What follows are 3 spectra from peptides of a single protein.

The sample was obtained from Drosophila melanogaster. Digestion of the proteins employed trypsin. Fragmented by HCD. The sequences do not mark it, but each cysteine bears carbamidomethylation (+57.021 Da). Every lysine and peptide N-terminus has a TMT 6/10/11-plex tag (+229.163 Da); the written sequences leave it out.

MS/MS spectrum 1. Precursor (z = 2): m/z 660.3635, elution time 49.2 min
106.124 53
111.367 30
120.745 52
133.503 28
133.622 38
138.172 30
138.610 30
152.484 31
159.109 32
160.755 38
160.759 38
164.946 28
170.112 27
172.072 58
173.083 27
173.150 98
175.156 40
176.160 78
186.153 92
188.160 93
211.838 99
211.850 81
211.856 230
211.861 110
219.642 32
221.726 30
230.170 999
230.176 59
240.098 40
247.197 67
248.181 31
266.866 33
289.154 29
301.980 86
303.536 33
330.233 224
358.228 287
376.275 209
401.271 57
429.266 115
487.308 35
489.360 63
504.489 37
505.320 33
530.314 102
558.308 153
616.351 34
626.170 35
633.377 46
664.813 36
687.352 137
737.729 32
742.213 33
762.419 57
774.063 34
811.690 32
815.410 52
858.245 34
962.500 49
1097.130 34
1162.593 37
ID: QAEEQEK
How sure: confident
Lower-ranked matches: none
What each peak is: 230.170: intact tag | 358.228: b1+ | 330.233: a1+ | 376.275: y1+ | 558.308: b3+ | 687.352: b4+ | 429.266: b2+ | 530.314: a3+ | 401.271: a2+ | 762.419: y4+ | 815.410: b5+ | 962.500: y6+ | 633.377: y3+ | 487.308: y2-H2O+ | 616.351: y3-NH3+ | 505.320: y2+

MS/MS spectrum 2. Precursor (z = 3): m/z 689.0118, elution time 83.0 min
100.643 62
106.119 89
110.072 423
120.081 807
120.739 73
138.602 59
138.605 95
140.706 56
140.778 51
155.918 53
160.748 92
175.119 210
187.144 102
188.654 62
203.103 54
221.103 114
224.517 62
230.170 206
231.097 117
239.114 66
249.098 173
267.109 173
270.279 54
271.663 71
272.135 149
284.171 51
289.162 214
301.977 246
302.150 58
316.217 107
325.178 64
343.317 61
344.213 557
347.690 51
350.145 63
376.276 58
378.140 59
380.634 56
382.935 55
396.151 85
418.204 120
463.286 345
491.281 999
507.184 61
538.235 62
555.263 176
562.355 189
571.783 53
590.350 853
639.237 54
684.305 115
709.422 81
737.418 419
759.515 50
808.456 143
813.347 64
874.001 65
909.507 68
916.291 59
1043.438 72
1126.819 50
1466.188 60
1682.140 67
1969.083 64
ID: NFVFATLTEEEHENR
How sure: confident
Lower-ranked matches: none
What each peak is: 491.281: b2+ | 590.350: b3+ | 120.081: immonium F | 344.213: b1+ | 110.072: immonium H | 737.418: b4+ | 463.286: a2+ | 289.162: y2+ | 175.119: y1+ | 230.170: intact tag | 562.355: a3+ | 555.263: y4+ | 249.098: internal EH-H2O | 267.109: internal EH | 272.135: y2-NH3+ | 808.456: b5+ | 418.204: y3+ | 231.097: internal TE | 684.305: y5+ | 316.217: a1+ | 396.151: internal EEH | 709.422: a4+ | 1043.438: y8+ | 909.507: b6+ | 239.114: internal EH-CO | 813.347: y6+ | 538.235: y4-NH3+ | 378.140: internal EEH-H2O | 203.103: internal TE-CO

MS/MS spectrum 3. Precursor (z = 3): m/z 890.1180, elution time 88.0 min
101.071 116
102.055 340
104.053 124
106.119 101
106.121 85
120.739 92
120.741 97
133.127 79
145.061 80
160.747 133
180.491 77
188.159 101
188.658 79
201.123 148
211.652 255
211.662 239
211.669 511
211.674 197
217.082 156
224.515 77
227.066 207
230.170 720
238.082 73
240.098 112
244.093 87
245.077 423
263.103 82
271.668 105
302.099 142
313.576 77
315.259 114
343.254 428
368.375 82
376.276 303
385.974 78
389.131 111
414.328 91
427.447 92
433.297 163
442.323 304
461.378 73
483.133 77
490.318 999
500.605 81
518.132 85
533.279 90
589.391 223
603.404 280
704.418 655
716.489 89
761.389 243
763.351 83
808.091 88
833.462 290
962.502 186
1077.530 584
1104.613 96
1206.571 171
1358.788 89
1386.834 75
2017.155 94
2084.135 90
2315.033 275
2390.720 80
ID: LVFDEEDEQMVSGEDLLGGK
How sure: confident
Lower-ranked matches: none
What each peak is: 490.318: y3+ | 230.170: intact tag | 704.418: b4+ | 1077.530: b7+ | 343.254: b1+ | 245.077: internal DE | 102.055: immonium E | 442.323: b2+ | 376.276: y1+ | 833.462: b5+ | 603.404: y4+ | 589.391: b3+ | 227.066: internal DE-H2O | 962.502: b6+ | 1206.571: b8+ | 433.297: y2+ | 217.082: internal DE-CO | 302.099: internal GED | 104.053: immonium M | 101.071: immonium Q | 315.259: a1+ | 389.131: internal SGED | 1104.613: y9+ | 414.328: a2+ | 716.489: y5+ | 263.103: internal FD | 145.061: internal SG

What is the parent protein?
Claspin (Claspin, Q8IRB5).

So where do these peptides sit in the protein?
LVFDEEDEQMVSGEDLLGGK (25-44), QAEEQEK (852-858), NFVFATLTEEEHENR (1414-1428).

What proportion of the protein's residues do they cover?
Covered: 42 of 1465 residues = 3%.